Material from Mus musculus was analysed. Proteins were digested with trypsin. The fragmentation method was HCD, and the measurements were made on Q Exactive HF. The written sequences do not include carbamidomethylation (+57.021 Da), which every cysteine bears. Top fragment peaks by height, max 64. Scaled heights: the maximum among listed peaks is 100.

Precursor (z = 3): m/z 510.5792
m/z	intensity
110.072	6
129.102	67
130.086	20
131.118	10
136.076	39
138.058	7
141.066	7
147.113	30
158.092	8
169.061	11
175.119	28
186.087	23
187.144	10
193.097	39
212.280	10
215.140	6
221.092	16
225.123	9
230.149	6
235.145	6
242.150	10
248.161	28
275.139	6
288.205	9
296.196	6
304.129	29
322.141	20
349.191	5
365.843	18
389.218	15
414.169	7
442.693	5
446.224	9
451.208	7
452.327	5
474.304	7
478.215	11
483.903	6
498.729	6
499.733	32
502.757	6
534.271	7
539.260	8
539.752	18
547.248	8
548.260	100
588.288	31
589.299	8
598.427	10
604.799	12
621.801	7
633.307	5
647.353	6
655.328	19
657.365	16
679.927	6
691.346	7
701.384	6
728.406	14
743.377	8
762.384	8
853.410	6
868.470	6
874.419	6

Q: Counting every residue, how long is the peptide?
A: 13 residues.

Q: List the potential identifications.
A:
* GYTLPPHCSRGER - 0.99

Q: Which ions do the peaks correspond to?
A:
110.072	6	imm(H)
129.102	67	n/a
130.086	20	n/a
131.118	10	n/a
136.076	39	imm(Y)
138.058	7	n/a
141.066	7	n/a
147.113	30	n/a
158.092	8	y1-NH3
169.061	11	n/a
175.119	28	y1
186.087	23	n/a
187.144	10	int TL-CO
193.097	39	a2
212.280	10	n/a
215.140	6	int TL
221.092	16	b2
225.123	9	n/a
230.149	6	n/a
235.145	6	n/a
242.150	10	n/a
248.161	28	n/a
275.139	6	n/a
288.205	9	n/a
296.196	6	n/a
304.129	29	b3-H2O
322.141	20	b3
349.191	5	n/a
365.843	18	n/a
389.218	15	n/a
414.169	7	n/a
442.693	5	y7-NH3²⁺
446.224	9	n/a
451.208	7	y7²⁺
452.327	5	n/a
474.304	7	n/a
478.215	11	n/a
483.903	6	n/a
498.729	6	n/a
499.733	32	y8²⁺
502.757	6	n/a
534.271	7	n/a
539.260	8	y9-H2O²⁺
539.752	18	y9-NH3²⁺
547.248	8	n/a
548.260	100	y9²⁺
588.288	31	n/a
589.299	8	n/a
598.427	10	n/a
604.799	12	y10²⁺
621.801	7	n/a
633.307	5	n/a
647.353	6	n/a
655.328	19	y11²⁺
657.365	16	n/a
679.927	6	n/a
691.346	7	n/a
701.384	6	n/a
728.406	14	n/a
743.377	8	n/a
762.384	8	n/a
853.410	6	n/a
868.470	6	n/a
874.419	6	n/a

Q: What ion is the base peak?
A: mz=548.260; ion=y9²⁺; description=the last 9 residues (PPHCSRGER), charge 2+

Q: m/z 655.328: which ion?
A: The identity of the m/z 655.328 peak is y11²⁺: the last 11 residues (TLPPHCSRGER), charge 2+.

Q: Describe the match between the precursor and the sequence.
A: Taking 510.5808 as the calculated m/z, the error equals -3.1 ppm.

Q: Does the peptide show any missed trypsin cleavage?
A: The enzyme failed to cut after R10, giving a count of 1.